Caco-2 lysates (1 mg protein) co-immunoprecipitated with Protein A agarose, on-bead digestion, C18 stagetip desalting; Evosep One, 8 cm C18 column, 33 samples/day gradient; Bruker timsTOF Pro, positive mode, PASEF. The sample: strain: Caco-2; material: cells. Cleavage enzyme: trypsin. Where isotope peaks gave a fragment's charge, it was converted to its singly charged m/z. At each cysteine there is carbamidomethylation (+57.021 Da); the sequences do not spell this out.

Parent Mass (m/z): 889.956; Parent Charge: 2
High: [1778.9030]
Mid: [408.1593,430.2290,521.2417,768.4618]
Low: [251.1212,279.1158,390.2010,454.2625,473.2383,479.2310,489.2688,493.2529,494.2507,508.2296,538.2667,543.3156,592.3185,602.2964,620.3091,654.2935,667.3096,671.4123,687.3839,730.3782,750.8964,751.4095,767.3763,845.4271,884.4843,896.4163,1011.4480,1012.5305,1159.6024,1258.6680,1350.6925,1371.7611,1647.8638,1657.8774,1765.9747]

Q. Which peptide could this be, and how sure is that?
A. {"MFEIVFEDPKIPGEK": "near certain, 99%"}

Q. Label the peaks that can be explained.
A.
| m/z | ion |
|---|---|
| 1778.9030 | precursor |
| 430.2290 | y_4 |
| 408.1593 | b_3 |
| 768.4618 | y_7 |
| 521.2417 | b_4 |
| 620.3091 | b_5 |
| 1159.6024 | y_10 |
| 1012.5305 | y_9 |
| 1371.7611 | y_12 |
| 390.2010 | internal FEI |
| 543.3156 | y_5 |
| 279.1158 | b_2 |
| 251.1212 | a_2 |
| 592.3185 | a_5 |
| 767.3763 | b_6 |
| 1011.4480 | b_8 |
| 1647.8638 | y_14 |
| 454.2625 | internal DPKI |
| 1258.6680 | y_11 |
| 896.4163 | b_7 |
| 750.8964 | y_13²⁺ |
| 602.2964 | b_5-H2O |
| 671.4123 | y_6 |
| 489.2688 | internal FEIV |

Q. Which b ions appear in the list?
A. b2, b3, b4, b5, b6, b7 and b8.

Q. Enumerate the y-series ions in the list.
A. y4, y5, y6, y7, y9, y10, y11, y12, y13 and y14.

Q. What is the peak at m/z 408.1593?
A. Ion b_3 is the peak at m/z 408.1593: the first 3 residues (MFE), charge 1+.